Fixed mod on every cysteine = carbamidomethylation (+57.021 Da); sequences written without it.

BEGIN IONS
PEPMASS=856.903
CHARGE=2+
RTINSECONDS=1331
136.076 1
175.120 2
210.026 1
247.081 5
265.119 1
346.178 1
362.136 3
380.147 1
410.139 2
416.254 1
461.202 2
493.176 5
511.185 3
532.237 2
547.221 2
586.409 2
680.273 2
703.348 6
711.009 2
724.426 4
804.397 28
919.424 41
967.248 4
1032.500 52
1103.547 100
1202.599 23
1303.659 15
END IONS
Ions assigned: 136.076 imm Y | 175.120 y1 | 265.119 int(YT) | 362.136 int(DYT-H2O) | 380.147 int(DYT) | 410.139 b3 | 493.176 b4-H2O | 511.185 b4 | 703.348 y6 | 804.397 y7 | 919.424 y8 | 1032.500 y9 | 1103.547 y10 | 1202.599 y11 | 1303.659 y12
Top candidate: MDYTVAIDTSQNAQR
Reliability: high
Also possible: -
Mods: none; Elemental formula: C70H113N21O27S; Theoretical neutral mass: 1711.7835 Da; Share of listed intensity explained: 91%; Source protein: glutaredoxin-dependent peroxiredoxin (PPAR00522_LOCUS1923, A0A7S0UQP9); Neutral mass: 1711.791 Da; Residues whose order the peaks leave open: M1-Y3, S10-Q14

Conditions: Sample species: Polytomella sp. SAG 198.80. Proteolytic enzyme: trypsin. Acquisition was done on Q Exactive HF.